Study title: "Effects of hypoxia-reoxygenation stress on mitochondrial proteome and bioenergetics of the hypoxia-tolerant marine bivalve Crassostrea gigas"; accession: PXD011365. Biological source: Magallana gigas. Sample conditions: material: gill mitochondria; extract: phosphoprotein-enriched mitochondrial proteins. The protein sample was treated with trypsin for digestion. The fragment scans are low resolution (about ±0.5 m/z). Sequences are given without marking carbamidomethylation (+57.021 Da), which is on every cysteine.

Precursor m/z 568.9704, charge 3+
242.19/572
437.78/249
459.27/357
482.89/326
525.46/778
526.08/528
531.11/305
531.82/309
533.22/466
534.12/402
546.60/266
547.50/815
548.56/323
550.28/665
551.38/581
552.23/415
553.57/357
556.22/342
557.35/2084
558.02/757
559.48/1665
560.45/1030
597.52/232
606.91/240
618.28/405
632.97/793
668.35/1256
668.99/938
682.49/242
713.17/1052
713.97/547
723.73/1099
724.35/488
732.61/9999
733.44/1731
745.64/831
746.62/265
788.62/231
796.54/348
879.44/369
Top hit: LQQAAEAYKELERR
Certainty: probable
Other contenders: none close
Modifications: none | Calculated monoisotopic mass: 1703.8955 Da | Explained intensity: 41%
Marked peaks:
  242.19 b2
  597.52 y9^2
  632.97 y10^2
  668.35 y11^2
  723.73 y12-H2O^2 or y12-NH3^2
  732.61 y12^2
  796.54 y13^2